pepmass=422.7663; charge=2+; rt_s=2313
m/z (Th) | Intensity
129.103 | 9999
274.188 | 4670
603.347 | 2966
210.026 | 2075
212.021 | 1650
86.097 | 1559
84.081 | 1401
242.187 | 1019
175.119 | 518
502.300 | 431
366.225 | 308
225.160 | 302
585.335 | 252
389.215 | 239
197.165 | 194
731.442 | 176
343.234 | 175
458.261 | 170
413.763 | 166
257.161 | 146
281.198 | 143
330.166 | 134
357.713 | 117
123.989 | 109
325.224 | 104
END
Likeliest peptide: LKTLDVR
Assignment confidence: 50%
Alternative assignments: IKTLDVR (50%)
Mass alone cannot separate the I and L versions.
Measured neutral mass: 843.518 Da
Matched peaks (first sequence): 274.19: y2 | 603.35: y5 | 86.10: immonium L/I | 84.08: immonium K-17 | 242.19: b2 | 175.12: y1 | 502.30: y4 | 366.23: y6^2 | 225.16: b2-17 | 585.34: y5-18 | 389.22: y3 | 731.44: y6 | 343.23: b3 | 458.26: internal KTLD | 413.76: precursor-18^2 | 257.16: y2-17 | 330.17: internal TLD | 357.71: y6-17^2 | 325.22: b3-18

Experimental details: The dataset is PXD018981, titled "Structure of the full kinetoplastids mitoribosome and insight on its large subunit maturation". Species in the dataset: Leishmania tarentolae and Trypanosoma cruzi cruzi. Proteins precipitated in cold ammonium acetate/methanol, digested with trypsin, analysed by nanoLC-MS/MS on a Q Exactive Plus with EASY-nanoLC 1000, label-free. Proteolysis was carried out with trypsin.